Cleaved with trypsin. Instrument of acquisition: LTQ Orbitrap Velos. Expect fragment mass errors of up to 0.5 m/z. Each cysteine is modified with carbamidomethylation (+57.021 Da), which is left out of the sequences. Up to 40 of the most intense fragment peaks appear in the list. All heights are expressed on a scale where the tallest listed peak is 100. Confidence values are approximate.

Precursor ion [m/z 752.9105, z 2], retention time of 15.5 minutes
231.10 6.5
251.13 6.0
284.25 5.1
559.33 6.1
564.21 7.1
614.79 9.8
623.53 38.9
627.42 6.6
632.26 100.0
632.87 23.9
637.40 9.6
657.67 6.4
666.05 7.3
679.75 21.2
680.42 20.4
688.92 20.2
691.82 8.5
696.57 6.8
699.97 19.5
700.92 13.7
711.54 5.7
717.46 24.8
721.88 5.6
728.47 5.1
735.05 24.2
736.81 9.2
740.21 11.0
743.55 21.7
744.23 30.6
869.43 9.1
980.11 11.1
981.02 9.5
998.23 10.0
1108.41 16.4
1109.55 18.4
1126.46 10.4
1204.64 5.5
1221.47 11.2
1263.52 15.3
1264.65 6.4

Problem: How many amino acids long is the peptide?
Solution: 12 residues in total.

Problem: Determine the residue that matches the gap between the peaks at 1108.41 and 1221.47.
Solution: The two peaks differ by 113.06; this matches leucine or isoleucine (L/I), residue mass 113.08.

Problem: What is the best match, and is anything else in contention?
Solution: IKHQEELTELHK
Chance of being right: 0.99

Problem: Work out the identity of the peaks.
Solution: y10 2+ = 632.26 | y10-H2O 2+ = 623.53 | precursor-H2O 2+ = 744.23 | b11 2+ = 679.75 | b9 = 1108.41 | y10 = 1263.52 | b10 = 1221.47 | y6 = 740.21 | y9 = 1126.46 | y8 = 998.23 | y7 = 869.43 | y9 2+ = 564.21 | y11 2+ = 696.57 | y10 iso1 = 1264.65

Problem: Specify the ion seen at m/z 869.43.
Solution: Ion: y7. m/z: 869.43. Corresponds to the last 7 residues (ELTELHK), charge 1+.

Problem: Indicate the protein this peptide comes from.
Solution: Autophagy-related protein 16-1 (ATG16L1, Q676U5), residues 90 to 101.

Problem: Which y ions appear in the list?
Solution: y6, y7, y8, y9, y10 and y11.

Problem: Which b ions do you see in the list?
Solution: b9, b10 and b11.